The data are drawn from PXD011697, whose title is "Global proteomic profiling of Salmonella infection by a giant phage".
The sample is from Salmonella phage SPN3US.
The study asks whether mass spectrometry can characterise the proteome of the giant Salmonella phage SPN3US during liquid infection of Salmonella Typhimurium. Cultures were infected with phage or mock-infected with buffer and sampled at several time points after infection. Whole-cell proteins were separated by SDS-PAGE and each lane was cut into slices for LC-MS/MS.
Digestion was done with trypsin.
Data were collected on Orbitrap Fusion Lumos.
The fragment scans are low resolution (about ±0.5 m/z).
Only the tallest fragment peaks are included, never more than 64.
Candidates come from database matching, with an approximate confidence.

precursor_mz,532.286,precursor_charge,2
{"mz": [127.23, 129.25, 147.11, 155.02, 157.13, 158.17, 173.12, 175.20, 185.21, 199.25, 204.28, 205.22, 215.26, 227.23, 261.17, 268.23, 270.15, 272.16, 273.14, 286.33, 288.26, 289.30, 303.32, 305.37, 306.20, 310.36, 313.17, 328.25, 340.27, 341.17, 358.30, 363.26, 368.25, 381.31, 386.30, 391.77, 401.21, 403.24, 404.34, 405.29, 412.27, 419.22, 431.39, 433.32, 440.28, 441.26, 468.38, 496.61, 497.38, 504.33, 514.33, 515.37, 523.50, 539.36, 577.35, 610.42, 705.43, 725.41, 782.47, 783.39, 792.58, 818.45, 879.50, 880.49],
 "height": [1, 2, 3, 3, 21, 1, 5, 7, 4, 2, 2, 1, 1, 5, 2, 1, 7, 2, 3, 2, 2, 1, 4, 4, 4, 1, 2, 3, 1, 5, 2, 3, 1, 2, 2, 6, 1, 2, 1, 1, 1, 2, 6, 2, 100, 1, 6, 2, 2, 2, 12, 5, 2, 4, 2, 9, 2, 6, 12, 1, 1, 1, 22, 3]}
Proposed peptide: AIPGDAVHQR - near certain, 99%
Cleavages seen: 8 of 9
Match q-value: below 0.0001
Precursor neutral mass: 1062.557 Da
Fragment ions: 157.13 a2 or y1-H2O; 175.20 y1; 185.21 b2; 303.32 y2; 363.26 y6 2+; 391.77 y7 2+; 440.28 y3; 441.26 y3 isotope; 539.36 y4; 610.42 y5; 725.41 y6; 782.47 y7; 783.39 y7 isotope; 879.50 y8; 880.49 y8 isotope